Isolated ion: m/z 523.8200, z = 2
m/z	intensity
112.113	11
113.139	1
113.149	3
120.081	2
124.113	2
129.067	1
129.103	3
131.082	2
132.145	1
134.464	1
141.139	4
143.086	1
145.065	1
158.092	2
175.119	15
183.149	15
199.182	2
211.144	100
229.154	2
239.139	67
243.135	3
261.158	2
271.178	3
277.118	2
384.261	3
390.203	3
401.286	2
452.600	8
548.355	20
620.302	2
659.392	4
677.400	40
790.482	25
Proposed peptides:
1. [Acetyl]-TLIEFLLR, probability 0.90
Chemical formula: C50H83N11O13 | Error: +7.9 ppm | Intensity explained: 55% | Protein match: Cytosol aminopeptidase (LAP3, P28838) | Neutral mass: 1045.625 Da
Ions assigned:
112.113	11	?
113.139	1	?
113.149	3	?
120.081	2	F immonium
124.113	2	?
129.067	1	?
129.103	3	?
131.082	2	?
132.145	1	?
134.464	1	?
141.139	4	?
143.086	1	?
145.065	1	?
158.092	2	y1-NH3
175.119	15	y1
183.149	15	?
199.182	2	?
211.144	100	?
229.154	2	a2
239.139	67	b2-H2O
243.135	3	internal IE
261.158	2	internal FL
271.178	3	y2-NH3
277.118	2	internal EF
384.261	3	y3-NH3
390.203	3	internal IEF
401.286	2	y3
452.600	8	?
548.355	20	y4
620.302	2	?
659.392	4	y5-H2O
677.400	40	y5
790.482	25	y6

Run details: The sample was taken from Homo sapiens. Proteins were subjected to digestion with trypsin. The spectra were recorded with HCD fragmentation.